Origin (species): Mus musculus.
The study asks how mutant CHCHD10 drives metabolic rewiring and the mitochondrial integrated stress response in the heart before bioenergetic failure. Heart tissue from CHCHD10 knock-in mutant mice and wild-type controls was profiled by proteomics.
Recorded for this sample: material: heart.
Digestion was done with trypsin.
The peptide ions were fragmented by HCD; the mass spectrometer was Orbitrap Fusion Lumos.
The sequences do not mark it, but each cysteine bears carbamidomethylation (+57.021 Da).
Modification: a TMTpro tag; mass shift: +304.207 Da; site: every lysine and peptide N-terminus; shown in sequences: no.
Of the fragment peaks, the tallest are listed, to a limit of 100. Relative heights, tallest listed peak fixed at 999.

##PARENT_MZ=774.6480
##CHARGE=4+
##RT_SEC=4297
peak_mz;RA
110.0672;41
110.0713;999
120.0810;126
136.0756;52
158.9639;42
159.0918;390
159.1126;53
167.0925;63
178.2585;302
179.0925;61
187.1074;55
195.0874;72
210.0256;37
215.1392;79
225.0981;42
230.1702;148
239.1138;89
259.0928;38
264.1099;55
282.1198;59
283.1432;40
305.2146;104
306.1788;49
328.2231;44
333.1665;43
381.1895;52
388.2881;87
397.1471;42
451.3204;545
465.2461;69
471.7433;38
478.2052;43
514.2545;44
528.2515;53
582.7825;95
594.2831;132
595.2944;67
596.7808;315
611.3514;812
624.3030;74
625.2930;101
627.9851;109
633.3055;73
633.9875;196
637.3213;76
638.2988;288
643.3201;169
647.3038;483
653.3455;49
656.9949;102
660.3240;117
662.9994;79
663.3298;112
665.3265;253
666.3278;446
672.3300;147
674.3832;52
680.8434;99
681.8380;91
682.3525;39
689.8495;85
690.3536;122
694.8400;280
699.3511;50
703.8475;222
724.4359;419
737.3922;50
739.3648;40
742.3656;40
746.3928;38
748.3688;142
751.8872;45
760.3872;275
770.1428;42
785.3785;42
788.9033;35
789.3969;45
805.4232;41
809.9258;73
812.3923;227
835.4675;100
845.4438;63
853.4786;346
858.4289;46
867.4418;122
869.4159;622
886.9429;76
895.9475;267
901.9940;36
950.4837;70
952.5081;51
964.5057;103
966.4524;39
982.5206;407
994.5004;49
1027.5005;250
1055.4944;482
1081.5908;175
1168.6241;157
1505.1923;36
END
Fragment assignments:
y1 +K	451.3204
y2 +C	611.3514
y2(2+)	306.1788
y3 +L	724.4359
y4 +E	853.4786
y5 +E	982.5206
y6 +V	1081.5908
y7 +S	1168.6241
y8(2+) +H	653.3455
y10(2+) +DG	739.3648
y11(2+) +V	788.9033
y12(2+) +I	845.4438
y13(2+) +I	901.9940
y14(2+) +T	952.5081
b1 +C	465.2461
b2 +E	594.2831
b3 +A	665.3265
b4 +F	812.3923
b5 +G	869.4159
b6 +W	1055.4944
b7(2+) +H	596.7808
b8(2+) +T	647.3038
b9(2+) +I	703.8475
b10(2+) +I	760.3872
b11(2+) +V	809.9258
b12(2+) +D	867.4418
b13(2+) +G	895.9475
b14(3+) +H	643.3201
b15(3+) +S	672.3300
b17(3+) +VE	748.3688
y4-18	835.4675
y5-18	964.5057
b8-18(2+)	638.2988
b9-18(2+)	694.8400
b12-18(2+)	858.4289
b13-18(2+)	886.9429
a6	1027.5005
prec-18(4+)	770.1428
internal-SV-28	159.1126
internal-GH-28	167.0925
internal-SV	187.1074
internal-GH	195.0874
internal-TI	215.1392
internal-HS	225.0981
internal-HT	239.1138
internal-EE	259.0928
internal-GHS-18	264.1099
internal-GHS	282.1198
internal-TII	328.2231
internal-GHSV	381.1895
internal-DGHS	397.1471
H immonium	110.0713
F immonium	120.0810
W immonium	159.0918
intact tag	305.2146
Best candidate: CEAFGWHTIIVDGHSVEELCK (confidence 0.99)
Theoretical neutral mass: 3094.5502 Da
Precursor error: +4.1 ppm
Explained intensity: 74%
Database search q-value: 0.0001